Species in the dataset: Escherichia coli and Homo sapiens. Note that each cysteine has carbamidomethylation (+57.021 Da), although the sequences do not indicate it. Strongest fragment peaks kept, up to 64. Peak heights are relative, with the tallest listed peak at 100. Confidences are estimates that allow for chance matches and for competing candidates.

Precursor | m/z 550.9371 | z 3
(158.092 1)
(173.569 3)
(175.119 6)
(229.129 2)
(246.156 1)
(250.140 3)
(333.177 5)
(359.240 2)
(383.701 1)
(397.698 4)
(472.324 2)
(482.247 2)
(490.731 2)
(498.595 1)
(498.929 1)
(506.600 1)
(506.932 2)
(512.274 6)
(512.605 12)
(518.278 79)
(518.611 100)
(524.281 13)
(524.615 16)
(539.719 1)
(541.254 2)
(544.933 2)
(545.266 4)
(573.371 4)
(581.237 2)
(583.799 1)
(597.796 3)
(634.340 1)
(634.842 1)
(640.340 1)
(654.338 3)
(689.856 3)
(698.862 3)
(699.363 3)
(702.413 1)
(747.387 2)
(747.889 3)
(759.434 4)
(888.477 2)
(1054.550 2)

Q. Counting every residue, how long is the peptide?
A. A total of 14 residues.

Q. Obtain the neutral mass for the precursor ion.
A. Neutral mass = 3 × (m/z − 1.00728) = 1649.789 Da.

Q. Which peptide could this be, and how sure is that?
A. REGRPS(+79.97)EGETLIAR
Chance of being right: 99%
Not ruled out: none

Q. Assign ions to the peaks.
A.
- y1 +R, 175.119
- y2 +A, 246.156
- y3 +I, 359.240
- y4 +L, 472.324
- y5 +T, 573.371
- y6 +E, 702.413
- y7 +G, 759.434
- y8 +E, 888.477
- b4^2, 250.140
- b9^2, 539.719
- y1-NH3, 158.092
- y2-NH3, 229.129
- y10-H3PO4, 1054.550
- y12-H3PO4^2, 634.340
- y13-H3PO4^2, 698.862
- b4-NH3, 482.247
- b6-H3PO4^2, 333.177
- b7-H3PO4^2, 397.698
- b9-H3PO4^2, 490.731
- b10-H3PO4^2, 541.254
- b10-H2O^2, 581.237
- b11-H3PO4^2, 597.796
- b12-H3PO4^2, 654.338
- b13-H3PO4^2, 689.856
- p-H3PO4^3, 518.278
- p-H2O^3, 544.933
- p-NH3^3, 545.266
- p-H3PO4^3 M+1, 518.611
- y12-H3PO4^2 M+1, 634.842
- y13-H3PO4^2 M+1, 699.363

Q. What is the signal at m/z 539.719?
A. The annotation at m/z 539.719 is b9^2, which stands for the first 9 residues (REGRPSEGE), charge 2+.

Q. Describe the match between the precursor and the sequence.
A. The calculated m/z is 550.9368, so the error is +0.5 ppm.